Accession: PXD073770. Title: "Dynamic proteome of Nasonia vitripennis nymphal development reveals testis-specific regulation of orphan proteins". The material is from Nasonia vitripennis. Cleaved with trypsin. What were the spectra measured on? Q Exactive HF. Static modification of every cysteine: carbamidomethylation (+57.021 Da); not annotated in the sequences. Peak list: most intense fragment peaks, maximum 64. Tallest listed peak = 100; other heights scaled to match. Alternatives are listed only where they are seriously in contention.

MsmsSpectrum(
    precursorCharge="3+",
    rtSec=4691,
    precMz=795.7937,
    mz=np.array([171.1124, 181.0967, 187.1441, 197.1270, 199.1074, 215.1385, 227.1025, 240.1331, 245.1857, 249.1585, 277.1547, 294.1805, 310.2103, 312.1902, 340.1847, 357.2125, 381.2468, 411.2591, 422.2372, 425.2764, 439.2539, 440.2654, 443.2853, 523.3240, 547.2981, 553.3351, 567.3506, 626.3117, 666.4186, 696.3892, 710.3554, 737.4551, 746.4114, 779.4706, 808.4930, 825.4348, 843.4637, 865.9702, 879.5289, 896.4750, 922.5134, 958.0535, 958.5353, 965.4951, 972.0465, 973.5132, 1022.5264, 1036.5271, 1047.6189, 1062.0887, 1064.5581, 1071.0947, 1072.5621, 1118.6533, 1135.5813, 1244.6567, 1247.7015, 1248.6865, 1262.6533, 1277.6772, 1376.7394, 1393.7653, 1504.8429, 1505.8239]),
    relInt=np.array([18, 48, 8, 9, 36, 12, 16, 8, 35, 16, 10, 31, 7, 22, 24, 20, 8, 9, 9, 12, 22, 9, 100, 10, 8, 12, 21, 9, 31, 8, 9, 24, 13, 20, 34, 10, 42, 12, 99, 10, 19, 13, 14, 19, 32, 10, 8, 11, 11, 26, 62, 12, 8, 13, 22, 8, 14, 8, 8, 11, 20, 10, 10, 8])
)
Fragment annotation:
245.1857: y2+
443.2853: y4+
357.2125: b3+
553.3351: b5+
666.4186: b6+
737.4551: b7+
808.4930: b8+
879.5289: b9+
440.2654: b9++
1047.6189: b11+
1118.6533: b12+
1247.7015: b13+
1376.7394: b14+
1504.8429: b15+
865.9702: b17++
922.5134: b18++
972.0465: b19++
1071.0947: b21++
425.2764: y4-H2O+
696.3892: y13-H2O++
340.1847: b3-NH3+
1062.0887: b21-H2O++
171.1124: internal PT-CO
181.0967: internal PT-H2O
187.1441: internal TL-CO
197.1270: internal PV
199.1074: internal PT
215.1385: internal TL
227.1025: internal EP
240.1331: internal AAP
294.1805: internal PTL-H2O
310.2103: internal PVI
312.1902: internal PTL
381.2468: internal PVIA
411.2591: internal IVPT
439.2539: internal EPVI
523.3240: internal PVIAAA
626.3117: internal PAAEEK
Best match: KVEPVIAAAPAAEEKPEIVPTLL - 0.99
Chemical formula: C110H185N25O33; Monoisotopic mass: 2384.3567 Da; Bond coverage: 15 of 22; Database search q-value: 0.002; From protein: Uncharacterized protein (A0A7M7IMA8); Protein's organism: Nasonia vitripennis; Neutral mass: 2384.359 Da